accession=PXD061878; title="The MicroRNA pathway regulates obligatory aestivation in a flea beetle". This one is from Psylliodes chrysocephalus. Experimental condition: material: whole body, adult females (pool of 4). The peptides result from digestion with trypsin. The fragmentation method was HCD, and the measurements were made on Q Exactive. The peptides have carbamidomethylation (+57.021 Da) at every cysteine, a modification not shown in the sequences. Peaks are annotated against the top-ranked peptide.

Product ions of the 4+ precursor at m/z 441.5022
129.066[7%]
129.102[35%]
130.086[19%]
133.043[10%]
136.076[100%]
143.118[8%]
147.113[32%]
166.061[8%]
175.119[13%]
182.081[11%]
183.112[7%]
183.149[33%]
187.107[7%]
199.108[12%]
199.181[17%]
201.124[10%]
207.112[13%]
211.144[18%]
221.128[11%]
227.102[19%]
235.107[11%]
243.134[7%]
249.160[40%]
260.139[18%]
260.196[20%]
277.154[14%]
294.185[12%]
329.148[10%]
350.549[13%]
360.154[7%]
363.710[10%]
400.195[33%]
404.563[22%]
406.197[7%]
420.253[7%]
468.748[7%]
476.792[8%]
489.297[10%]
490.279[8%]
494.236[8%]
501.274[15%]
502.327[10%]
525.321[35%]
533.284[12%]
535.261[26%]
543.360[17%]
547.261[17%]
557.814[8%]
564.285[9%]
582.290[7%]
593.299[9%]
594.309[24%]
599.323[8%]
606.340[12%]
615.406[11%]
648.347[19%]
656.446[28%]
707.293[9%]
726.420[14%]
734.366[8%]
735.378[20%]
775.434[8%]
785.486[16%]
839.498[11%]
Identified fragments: imm Y at 136.076, y9(2+) at 525.321, y1-H2O at 129.102, y1 at 147.113, y2 at 260.196, y1-NH3 at 130.086, y6 at 726.420, y9(3+) at 350.549, b5-H2O at 533.284, y7 at 839.498, y6(2+) at 363.710, y8(2+) at 476.792, y7(2+) at 420.253
Proposed peptides:
#1 NIHSVYPLLHESILK	90%
Modified residues: none | Cleavages seen: 6 of 14 | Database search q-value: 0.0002 | Protein: Uncharacterized protein (PSYICH_LOCUS10808, A0A9P0GJ84) | Location: 69-83 | Species: Psylliodes chrysocephalus | Observed mass: 1761.980 Da | Residues whose order the peaks leave open: N1-Y6, H10-I13
Another precursor seems to contribute: RNEFCIEILK [z=3] - b3 at 400.195, y4 at 502.327, b4 at 547.261, y5 at 615.406, b5 at 707.293, y6 at 775.434